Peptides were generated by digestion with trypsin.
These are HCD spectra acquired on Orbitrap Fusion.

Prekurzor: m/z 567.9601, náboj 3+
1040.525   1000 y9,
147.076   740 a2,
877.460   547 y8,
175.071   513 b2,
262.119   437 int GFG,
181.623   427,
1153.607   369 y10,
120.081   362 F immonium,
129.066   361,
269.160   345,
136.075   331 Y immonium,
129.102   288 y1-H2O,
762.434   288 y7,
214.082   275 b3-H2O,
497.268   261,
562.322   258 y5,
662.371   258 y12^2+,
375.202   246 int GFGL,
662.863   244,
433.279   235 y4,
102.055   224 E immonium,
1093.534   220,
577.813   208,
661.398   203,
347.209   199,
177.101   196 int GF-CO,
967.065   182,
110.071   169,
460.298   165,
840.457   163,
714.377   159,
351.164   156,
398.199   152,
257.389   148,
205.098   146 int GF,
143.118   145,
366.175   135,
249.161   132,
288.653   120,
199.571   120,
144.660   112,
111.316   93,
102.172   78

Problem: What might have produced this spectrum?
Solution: SSGFGLIYDTVESAKK [confident, 99%]